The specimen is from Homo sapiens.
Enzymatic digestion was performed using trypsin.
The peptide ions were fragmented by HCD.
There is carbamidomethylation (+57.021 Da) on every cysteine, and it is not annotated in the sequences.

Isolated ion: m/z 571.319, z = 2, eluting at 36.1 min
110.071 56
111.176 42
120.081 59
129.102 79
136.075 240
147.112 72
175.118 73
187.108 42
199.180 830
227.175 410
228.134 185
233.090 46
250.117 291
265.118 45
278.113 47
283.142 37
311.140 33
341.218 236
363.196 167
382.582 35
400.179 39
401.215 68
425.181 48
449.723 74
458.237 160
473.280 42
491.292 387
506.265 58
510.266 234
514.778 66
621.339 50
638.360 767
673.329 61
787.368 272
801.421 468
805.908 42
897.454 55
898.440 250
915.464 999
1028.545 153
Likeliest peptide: ILNYFSTRK (99%)
Chemical formula: C53H84N14O14 | Calculated mass: 1140.6291 Da | Share of listed intensity explained: 84% | Bonds covered: 6 of 8 | From protein: Triacylglycerol hydrolase DDHD2 (DDHD2, O94830) | Protein's organism: Homo sapiens | Order taken from the database: S6-R8
Fragment matches:
m/z 120.08: imm(F)
m/z 129.10: y1-18
m/z 136.08: imm(Y)
m/z 147.11: y1
m/z 199.18: a2
m/z 227.18: b2
m/z 228.13: internal LN
m/z 250.12: internal NY-28
m/z 278.11: internal NY
m/z 283.14: internal YF-28
m/z 311.14: internal YF
m/z 341.22: b3
m/z 401.22: y6(2+)
m/z 425.18: internal NYF
m/z 449.72: y7-17(2+)
m/z 458.24: y7(2+)
m/z 473.28: y4-18
m/z 491.29: y4
m/z 506.27: y8-17(2+)
m/z 514.78: y8(2+)
m/z 621.34: y5-17
m/z 638.36: y5
m/z 801.42: y6
m/z 897.45: y7-18
m/z 898.44: y7-17
m/z 915.46: y7
m/z 1028.55: y8